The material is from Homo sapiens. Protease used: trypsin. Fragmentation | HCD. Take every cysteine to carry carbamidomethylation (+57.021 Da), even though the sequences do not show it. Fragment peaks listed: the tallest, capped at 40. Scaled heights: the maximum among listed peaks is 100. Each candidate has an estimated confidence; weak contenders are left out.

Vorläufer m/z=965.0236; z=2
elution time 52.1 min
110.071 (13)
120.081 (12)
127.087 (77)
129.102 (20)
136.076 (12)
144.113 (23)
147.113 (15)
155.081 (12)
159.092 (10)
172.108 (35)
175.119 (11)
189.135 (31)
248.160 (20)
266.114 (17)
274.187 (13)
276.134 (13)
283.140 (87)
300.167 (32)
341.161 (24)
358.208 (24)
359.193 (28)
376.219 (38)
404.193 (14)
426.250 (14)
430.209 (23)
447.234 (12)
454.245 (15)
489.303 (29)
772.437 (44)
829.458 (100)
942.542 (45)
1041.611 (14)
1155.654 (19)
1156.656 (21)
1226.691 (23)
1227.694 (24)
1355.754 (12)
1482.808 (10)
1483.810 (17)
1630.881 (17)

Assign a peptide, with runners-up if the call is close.
[+43.0058]-KQFGAQANVIGPWIQTK [99%]

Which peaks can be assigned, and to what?
m/z 120.081: immonium F
m/z 127.087: internal-GP-CO
m/z 129.102: y1-H2O
m/z 144.113: a1
m/z 147.113: y1
m/z 155.081: internal-GP
m/z 159.092: immonium W
m/z 172.108: b1
m/z 248.160: y2
m/z 276.134: internal-QF
m/z 283.140: b2-NH3
m/z 300.167: b2
m/z 341.161: internal-GPW
m/z 358.208: y3-H2O
m/z 359.193: y3-NH3
m/z 376.219: y3
m/z 404.193: internal-QFGA
m/z 430.209: b3-NH3
m/z 447.234: b3
m/z 454.245: internal-IGPW
m/z 489.303: y4
m/z 772.437: y6
m/z 829.458: y7
m/z 942.542: y8
m/z 1041.611: y9
m/z 1155.654: y10
m/z 1156.656: y10 13C
m/z 1226.691: y11
m/z 1227.694: y11 13C
m/z 1482.808: y14
m/z 1483.810: y14 13C

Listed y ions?
y1, y2, y3, y4, y6, y7, y8, y9, y10, y11 and y14.